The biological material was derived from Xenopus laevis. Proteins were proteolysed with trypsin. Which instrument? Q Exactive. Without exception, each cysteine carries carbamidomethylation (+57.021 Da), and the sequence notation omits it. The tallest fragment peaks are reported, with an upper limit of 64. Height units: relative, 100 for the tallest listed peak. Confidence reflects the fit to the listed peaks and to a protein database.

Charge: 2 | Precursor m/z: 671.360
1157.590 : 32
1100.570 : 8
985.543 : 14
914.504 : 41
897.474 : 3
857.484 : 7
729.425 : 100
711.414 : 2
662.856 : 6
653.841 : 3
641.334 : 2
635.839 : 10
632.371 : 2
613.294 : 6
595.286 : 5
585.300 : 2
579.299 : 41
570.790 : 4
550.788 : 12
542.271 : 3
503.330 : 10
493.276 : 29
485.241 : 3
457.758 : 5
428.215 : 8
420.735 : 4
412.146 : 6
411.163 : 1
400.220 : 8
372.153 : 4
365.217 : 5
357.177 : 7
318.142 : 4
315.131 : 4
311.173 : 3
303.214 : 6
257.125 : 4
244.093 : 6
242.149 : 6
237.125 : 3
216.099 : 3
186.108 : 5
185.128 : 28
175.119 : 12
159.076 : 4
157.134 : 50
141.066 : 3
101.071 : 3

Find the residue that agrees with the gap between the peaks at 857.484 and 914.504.
Delta = 57.020; match: glycine (G) (residue mass 57.021).

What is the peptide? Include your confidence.
ALGN[+0.9840]AGQPESIKR
How sure: 0.99

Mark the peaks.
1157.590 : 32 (y11)
1100.570 : 8 (y10)
985.543 : 14 (y9)
914.504 : 41 (y8)
897.474 : 3 (y8-NH3)
857.484 : 7 (y7)
729.425 : 100 (y6)
711.414 : 2 (y6-H2O)
662.856 : 6 (unknown)
653.841 : 3 (unknown)
641.334 : 2 (unknown)
635.839 : 10 (y12^2+)
632.371 : 2 (y5)
613.294 : 6 (b7)
595.286 : 5 (b7-H2O)
585.300 : 2 (a7)
579.299 : 41 (y11^2+)
570.790 : 4 (y11-NH3^2+)
550.788 : 12 (y10^2+)
542.271 : 3 (y10-NH3^2+)
503.330 : 10 (y4)
493.276 : 29 (y9^2+)
485.241 : 3 (unknown)
457.758 : 5 (y8^2+)
428.215 : 8 (b5)
420.735 : 4 (y7-NH3^2+)
412.146 : 6 (unknown)
411.163 : 1 (unknown)
400.220 : 8 (a5)
372.153 : 4 (internal-N[+0.9840]AGQ)
365.217 : 5 (y6^2+)
357.177 : 7 (b4)
318.142 : 4 (unknown)
315.131 : 4 (unknown)
311.173 : 3 (unknown)
303.214 : 6 (y2)
257.125 : 4 (internal-AGQ)
244.093 : 6 (internal-GN[+0.9840]A)
242.149 : 6 (b3)
237.125 : 3 (unknown)
216.099 : 3 (unknown)
186.108 : 5 (unknown)
185.128 : 28 (b2)
175.119 : 12 (y1)
159.076 : 4 (unknown)
157.134 : 50 (a2)
141.066 : 3 (unknown)
101.071 : 3 (immonium Q)

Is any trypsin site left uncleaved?
Number missed: 1, directly after K12.

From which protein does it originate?
Vitellogenin-A2 (P18709), residues 483 to 495; number of other genes with the same peptide: 1.

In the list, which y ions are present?
y1, y2, y4, y5, y6, y7, y8, y9, y10, y11 and y12.

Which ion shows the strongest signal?
m/z: 729.425 | Ion: y6 | Description: the last 6 residues (PESIKR), charge 1+